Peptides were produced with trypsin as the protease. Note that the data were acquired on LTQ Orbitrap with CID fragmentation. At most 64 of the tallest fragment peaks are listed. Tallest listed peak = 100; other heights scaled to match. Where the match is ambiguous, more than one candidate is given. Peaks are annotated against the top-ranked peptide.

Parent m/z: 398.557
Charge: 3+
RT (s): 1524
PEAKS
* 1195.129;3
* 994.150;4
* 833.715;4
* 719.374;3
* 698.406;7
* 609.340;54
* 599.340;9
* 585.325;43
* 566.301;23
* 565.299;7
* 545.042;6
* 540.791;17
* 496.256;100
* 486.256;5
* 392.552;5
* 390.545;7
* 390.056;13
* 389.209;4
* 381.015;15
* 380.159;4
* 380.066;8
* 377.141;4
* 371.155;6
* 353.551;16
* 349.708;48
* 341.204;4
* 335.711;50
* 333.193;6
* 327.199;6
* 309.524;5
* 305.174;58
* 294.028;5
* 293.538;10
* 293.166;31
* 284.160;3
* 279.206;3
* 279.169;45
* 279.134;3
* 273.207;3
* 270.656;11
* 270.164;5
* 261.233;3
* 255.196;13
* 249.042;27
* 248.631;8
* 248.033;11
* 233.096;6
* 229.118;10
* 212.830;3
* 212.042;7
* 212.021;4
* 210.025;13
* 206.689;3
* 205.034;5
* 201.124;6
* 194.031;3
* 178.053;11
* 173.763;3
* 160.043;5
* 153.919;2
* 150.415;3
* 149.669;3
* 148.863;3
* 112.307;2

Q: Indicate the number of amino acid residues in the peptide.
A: 9 amino acid residues.

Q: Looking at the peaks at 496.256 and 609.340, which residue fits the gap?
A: The gap is 113.084, which matches leucine or isoleucine (L/I), residue mass 113.084.

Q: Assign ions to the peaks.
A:
496.256,y3+
305.174,y4++
609.340,y4+
349.708,b6++
585.325,b5+
293.166,b5++
540.791,y8++
229.118,int(EV)
248.631,y3++
698.406,b6+
333.193,y2+
201.124,int(EV-CO)
392.552,p-H2O+++
486.256,b4+
284.160,b5-H2O++

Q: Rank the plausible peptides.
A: IKDEVLYWK (0.99)

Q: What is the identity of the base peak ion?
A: m/z 496.256 = y3+; the last 3 residues (YWK), charge 1+.